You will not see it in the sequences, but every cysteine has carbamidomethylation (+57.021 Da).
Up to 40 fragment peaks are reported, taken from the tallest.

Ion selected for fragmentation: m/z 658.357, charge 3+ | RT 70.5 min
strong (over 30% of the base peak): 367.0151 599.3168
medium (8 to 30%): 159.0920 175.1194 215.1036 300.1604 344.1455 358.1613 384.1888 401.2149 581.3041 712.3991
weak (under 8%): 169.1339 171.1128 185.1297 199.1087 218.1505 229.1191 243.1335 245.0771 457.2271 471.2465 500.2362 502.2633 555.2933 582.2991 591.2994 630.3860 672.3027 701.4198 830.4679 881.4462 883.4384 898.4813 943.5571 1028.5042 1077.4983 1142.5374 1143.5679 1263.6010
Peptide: VESLNGSPVFIEALADIAK (0.90)
Modifications: none | Calculated monoisotopic mass: 1972.0517 Da | Explained intensity: 9% | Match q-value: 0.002 | Protein: Ferrochelatase (FUG_LOCUS541751, A0A2H3HB20) | Measured neutral mass: 1972.049 Da | Order taken from the database: V1-E2, S3-F10, L14-I17, A18-K19
Ions assigned: 218.1505 is y2 | 229.1191 is b2 | 582.2991 is b6-H2O | 630.3860 is y6 | 701.4198 is y7 | 830.4679 is y8 | 943.5571 is y9

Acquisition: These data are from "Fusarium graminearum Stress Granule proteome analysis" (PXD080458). The specimen is from Fusarium graminearum. Experimental condition: extract: stress granule-enriched fraction. The peptides result from digestion with trypsin. The instrument in this experiment was Q Exactive.